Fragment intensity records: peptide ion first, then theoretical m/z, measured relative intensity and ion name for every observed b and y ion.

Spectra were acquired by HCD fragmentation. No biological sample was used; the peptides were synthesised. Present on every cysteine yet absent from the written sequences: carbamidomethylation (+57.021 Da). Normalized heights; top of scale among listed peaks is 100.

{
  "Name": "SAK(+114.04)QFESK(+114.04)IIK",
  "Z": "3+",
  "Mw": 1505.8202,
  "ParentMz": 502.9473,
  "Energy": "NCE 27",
  "mass_to_charge": [147.1128, 159.0764, 201.1108, 260.1969, 265.1401, 308.2130, 338.6743, 351.7291, 373.2809, 401.2143, 403.1956, 416.2504, 446.7116, 489.7846, 529.2729, 553.8138, 567.7805, 615.4188, 624.3226, 674.8828, 676.3413, 680.8646, 702.4509, 710.4014, 805.3839, 831.4935, 892.4159, 978.5618, 1106.6205, 1134.5538, 1247.6378],
  "I": [46, 33, 1, 27, 7, 2, 5, 11, 20, 29, 8, 3, 1, 13, 20, 5, 8, 22, 8, 59, 16, 3, 100, 10, 6, 33, 2, 18, 5, 2, 2],
  "assignment": ["y1", "b2", "b3^2", "y2", "b4^2", "y4^2", "b5^2", "y5^2", "y3", "b3", "b6^2", "y6^2", "b7^2", "y7^2", "b4", "y8^2", "b8^2", "y4", "b9^2", "y9^2", "b5", "b10^2", "y5", "y10^2", "b6", "y6", "b7", "y7", "y8", "b8", "b9"]
}

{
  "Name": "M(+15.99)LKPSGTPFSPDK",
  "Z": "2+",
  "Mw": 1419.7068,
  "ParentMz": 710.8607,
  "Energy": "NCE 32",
  "mass_to_charge": [147.1128, 261.1267, 262.1397, 359.1925, 389.2217, 446.2245, 516.7535, 573.3065, 580.8010, 630.3279, 637.3430, 690.3457, 731.3756, 791.3934, 848.4149, 935.4469, 975.4968, 1032.4996, 1062.5288, 1160.5946],
  "I": [17, 27, 5, 32, 5, 11, 4, 14, 16, 2, 3, 27, 6, 3, 4, 8, 3, 100, 5, 9],
  "assignment": ["y1", "b2", "y2", "y3", "b3", "y4", "y10^2", "b5", "y11^2", "b6", "y12^2", "y6", "b7", "y7", "y8", "y9", "b9", "y10", "b10", "y11"]
}

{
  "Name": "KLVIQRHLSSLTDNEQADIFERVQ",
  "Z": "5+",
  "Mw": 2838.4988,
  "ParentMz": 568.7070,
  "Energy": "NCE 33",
  "mass_to_charge": [147.0764, 242.1863, 246.1448, 339.6821, 341.2547, 359.2293, 388.2400, 402.2459, 438.2823, 459.6173, 494.8244, 497.9596, 531.2885, 535.9739, 538.3404, 578.9881, 581.8564, 638.3984, 678.3569, 688.9222, 746.4357, 791.4410, 803.4572, 867.9785, 906.4680, 932.0078, 977.5051, 988.6414, 1025.0398],
  "I": [31, 4, 4, 11, 3, 3, 3, 19, 5, 3, 6, 9, 58, 10, 8, 13, 16, 21, 100, 10, 42, 24, 37, 22, 26, 4, 12, 3, 5],
  "assignment": ["y1", "b2", "y2", "y5^2", "b3", "b9^3", "b10^3", "y3", "b7^2", "b12^3", "b8^2", "b13^3", "y4", "b14^3", "b9^2", "b15^3", "b10^2", "b11^2", "y5", "b12^2", "b13^2", "y6", "b14^2", "b15^2", "y7", "b16^2", "y8", "b8", "b18^2"]
}

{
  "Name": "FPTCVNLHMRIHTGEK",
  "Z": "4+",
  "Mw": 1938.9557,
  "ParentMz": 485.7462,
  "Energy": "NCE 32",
  "mass_to_charge": [147.1128, 245.1284, 276.1554, 333.1768, 370.1942, 434.2245, 457.2338, 486.2582, 532.2695, 554.7877, 555.6098, 565.9521, 598.3030, 598.6240, 611.3297, 668.3511, 717.8854, 797.9007, 848.4245, 971.5091],
  "I": [62, 11, 7, 10, 21, 34, 9, 76, 27, 63, 7, 52, 58, 53, 28, 87, 100, 87, 89, 8],
  "assignment": ["y1", "b2", "y2", "y3", "y9^3", "y4", "b11^3", "y8^2", "y13^3", "y9^2", "b14^3", "y14^3", "y15^3", "b15^3", "y10^2", "y11^2", "y12^2", "y13^2", "y14^2", "y8"]
}

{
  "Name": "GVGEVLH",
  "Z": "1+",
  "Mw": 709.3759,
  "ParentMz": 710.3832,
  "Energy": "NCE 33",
  "mass_to_charge": [156.0768, 157.0972, 214.1186, 269.1608, 343.1612, 368.2292, 442.2296, 497.2718, 554.2933, 555.3137],
  "I": [100, 5, 7, 71, 36, 16, 19, 2, 10, 8],
  "assignment": ["y1", "b2", "b3", "y2", "b4", "y3", "b5", "y4", "y5", "b6"]
}

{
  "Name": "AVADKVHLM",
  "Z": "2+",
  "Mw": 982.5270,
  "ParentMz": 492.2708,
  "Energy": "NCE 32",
  "mass_to_charge": [150.0583, 171.1128, 242.1499, 263.1424, 314.1860, 357.1768, 361.2032, 371.6995, 400.2013, 407.2180, 417.7452, 456.7522, 485.2718, 499.2697, 584.3402, 627.3647, 721.3992, 742.3916, 813.4287, 834.4832, 912.4971],
  "I": [11, 78, 6, 19, 4, 3, 17, 7, 58, 36, 4, 21, 3, 11, 10, 20, 28, 26, 100, 1, 3],
  "assignment": ["y1", "b2", "b3", "y2", "y5^2", "b4", "b7^2", "y6^2", "y3", "y7^2", "b8^2", "y8^2", "b5", "y4", "b6", "y5", "b7", "y6", "y7", "b8", "y8"]
}